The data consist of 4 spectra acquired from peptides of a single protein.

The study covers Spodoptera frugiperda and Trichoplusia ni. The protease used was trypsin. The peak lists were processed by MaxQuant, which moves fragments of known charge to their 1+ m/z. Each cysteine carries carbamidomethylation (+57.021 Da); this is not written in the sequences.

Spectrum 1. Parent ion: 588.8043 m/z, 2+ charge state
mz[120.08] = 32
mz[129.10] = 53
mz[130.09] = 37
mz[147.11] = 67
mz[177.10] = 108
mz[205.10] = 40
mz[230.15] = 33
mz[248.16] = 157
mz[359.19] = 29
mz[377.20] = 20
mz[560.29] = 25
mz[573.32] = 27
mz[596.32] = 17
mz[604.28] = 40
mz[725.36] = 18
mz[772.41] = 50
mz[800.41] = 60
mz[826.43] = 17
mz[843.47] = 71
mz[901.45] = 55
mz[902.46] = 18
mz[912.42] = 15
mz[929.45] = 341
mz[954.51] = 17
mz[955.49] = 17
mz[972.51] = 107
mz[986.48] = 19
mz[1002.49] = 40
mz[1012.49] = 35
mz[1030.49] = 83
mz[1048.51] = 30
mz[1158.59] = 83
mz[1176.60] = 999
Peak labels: 147.11 (y1) | 248.16 (y2) | 377.20 (y3) | 573.32 (y5) | 843.47 (y7) | 972.51 (y8) | 560.29 (y9++) | 205.10 (b2) | 604.28 (b5) | 800.41 (b7) | 929.45 (b8) | 1030.49 (b9) | 129.10 (y1-H2O) | 130.09 (y1-NH3) | 230.15 (y2-H2O) | 359.19 (y3-H2O) | 954.51 (y8-H2O) | 955.49 (y8-NH3) | 912.42 (b8-NH3) | 177.10 (a2) | 772.41 (a7) | 901.45 (a8) | 1176.60 (precursor) | 120.08 (imm. F)
Putative peptide: GFENRPVETK
Posterior probability: 99%

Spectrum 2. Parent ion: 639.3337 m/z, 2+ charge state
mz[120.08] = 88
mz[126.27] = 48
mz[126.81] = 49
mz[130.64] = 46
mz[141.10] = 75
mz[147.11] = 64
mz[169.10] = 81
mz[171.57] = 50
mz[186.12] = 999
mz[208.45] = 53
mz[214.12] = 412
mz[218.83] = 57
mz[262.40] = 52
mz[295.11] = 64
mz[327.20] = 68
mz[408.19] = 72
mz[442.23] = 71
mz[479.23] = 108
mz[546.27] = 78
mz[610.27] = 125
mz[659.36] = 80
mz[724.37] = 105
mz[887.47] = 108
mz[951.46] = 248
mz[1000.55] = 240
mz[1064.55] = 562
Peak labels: 147.11 (y1) | 408.19 (y3) | 479.23 (y4) | 610.27 (y5) | 951.46 (y8) | 1064.55 (y9) | 214.12 (b2) | 327.20 (b3) | 442.23 (b4) | 659.36 (y6-CH4SO) | 887.47 (y8-CH4SO) | 1000.55 (y9-CH4SO) | 186.12 (a2)
Putative peptide: NVLDLLMANM[+15.9949]K
Posterior probability: 98%

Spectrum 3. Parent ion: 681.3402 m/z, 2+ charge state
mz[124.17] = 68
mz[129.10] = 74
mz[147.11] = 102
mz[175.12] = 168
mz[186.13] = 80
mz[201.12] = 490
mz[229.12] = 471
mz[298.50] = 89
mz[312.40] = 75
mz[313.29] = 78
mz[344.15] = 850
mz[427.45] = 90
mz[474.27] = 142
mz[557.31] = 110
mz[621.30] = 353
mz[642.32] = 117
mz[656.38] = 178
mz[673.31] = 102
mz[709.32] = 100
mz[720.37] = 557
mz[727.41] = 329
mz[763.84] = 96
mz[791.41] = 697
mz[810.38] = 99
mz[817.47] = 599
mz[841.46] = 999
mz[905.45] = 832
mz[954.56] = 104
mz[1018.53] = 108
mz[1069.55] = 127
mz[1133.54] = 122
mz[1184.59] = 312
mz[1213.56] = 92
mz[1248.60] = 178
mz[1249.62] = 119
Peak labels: 175.12 (y1) | 474.27 (y4) | 621.30 (y5) | 720.37 (y6) | 791.41 (y7) | 905.45 (y8) | 1248.60 (y11) | 229.12 (b2) | 344.15 (b3) | 642.32 (b6) | 557.31 (y5-CH4SO) | 727.41 (y7-CH4SO) | 841.46 (y8-CH4SO) | 1184.59 (y11-CH4SO) | 201.12 (a2)
Putative peptide: IDDLNAVM[+15.9949]EAVR
Posterior probability: 99%

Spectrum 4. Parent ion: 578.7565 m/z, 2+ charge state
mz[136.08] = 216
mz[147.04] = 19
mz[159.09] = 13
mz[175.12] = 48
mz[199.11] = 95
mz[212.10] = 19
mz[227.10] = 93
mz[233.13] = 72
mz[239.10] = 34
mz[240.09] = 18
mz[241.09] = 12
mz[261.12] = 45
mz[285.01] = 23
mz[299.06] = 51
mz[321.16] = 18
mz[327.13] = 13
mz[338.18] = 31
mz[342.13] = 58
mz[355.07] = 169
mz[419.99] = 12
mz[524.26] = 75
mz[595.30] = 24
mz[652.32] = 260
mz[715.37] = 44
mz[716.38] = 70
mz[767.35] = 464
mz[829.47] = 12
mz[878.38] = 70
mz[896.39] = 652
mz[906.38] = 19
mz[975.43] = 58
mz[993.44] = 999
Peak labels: 175.12 (y1) | 338.18 (y2) | 524.26 (y3) | 595.30 (y4) | 652.32 (y5) | 767.35 (y6) | 896.39 (y7) | 993.44 (y8) | 261.12 (b2) | 321.16 (y2-NH3) | 878.38 (y7-H2O) | 975.43 (y8-H2O) | 233.13 (a2) | 199.11 (PE-CO internal) | 227.10 (PE internal) | 342.13 (PED internal) | 136.08 (imm. Y) | 159.09 (imm. W)
Putative peptide: YPEDGAWYR
Posterior probability: 99%

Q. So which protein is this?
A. Maternal protein tudor-like isoform X1 (LOC113498000, A0A7E5VZE7, Trichoplusia ni).